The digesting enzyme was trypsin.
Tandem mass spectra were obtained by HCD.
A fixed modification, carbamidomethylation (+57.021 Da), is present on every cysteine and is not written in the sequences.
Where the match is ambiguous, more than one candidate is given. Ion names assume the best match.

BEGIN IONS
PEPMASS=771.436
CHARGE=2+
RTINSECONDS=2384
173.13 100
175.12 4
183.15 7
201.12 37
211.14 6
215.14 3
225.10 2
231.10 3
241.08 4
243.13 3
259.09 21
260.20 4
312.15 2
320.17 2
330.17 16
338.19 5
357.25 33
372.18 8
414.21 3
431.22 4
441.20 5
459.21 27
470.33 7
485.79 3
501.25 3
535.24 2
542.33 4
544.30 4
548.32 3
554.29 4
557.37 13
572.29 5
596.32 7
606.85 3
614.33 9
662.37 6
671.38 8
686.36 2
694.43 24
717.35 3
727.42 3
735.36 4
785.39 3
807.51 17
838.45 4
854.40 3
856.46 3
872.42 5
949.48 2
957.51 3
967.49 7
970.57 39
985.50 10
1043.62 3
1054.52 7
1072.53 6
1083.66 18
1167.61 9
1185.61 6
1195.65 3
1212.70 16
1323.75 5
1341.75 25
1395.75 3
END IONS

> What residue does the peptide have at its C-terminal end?
Lysine, i.e. K.

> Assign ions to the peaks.
173.13 → a2
183.15 → internal-LP-CO
201.12 → b2
211.14 → internal-LP
215.14 → internal-IE-CO
225.10 → internal-HS
231.10 → internal-EE-CO
241.08 → internal-EE-H2O
243.13 → internal-IE
259.09 → internal-EE
260.20 → y2
312.15 → b3-H2O
320.17 → internal-LHS-H2O
330.17 → b3
338.19 → internal-LHS
357.25 → y3
372.18 → internal-IEE
414.21 → internal-YLH
431.22 → a4
441.20 → b4-H2O
459.21 → b4
470.33 → y4
485.79 → y8++
501.25 → internal-YLHS
535.24 → internal-EEIY
542.33 → y9++
544.30 → a5
554.29 → b5-H2O
557.37 → y5
572.29 → b5
606.85 → y10++
662.37 → y11-H2O++
671.38 → y11++
694.43 → y6
717.35 → b6-H2O
735.36 → b6
807.51 → y7
957.51 → a8
967.49 → b8-H2O
970.57 → y8
985.50 → b8
1054.52 → b9-H2O
1072.53 → b9
1083.66 → y9
1167.61 → b10-H2O
1185.61 → b10
1212.70 → y10
1341.75 → y11
1395.75 → b12

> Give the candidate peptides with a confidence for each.
SIEEIYLHSLPIK
Estimated probability: 99%

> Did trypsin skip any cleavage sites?
None present.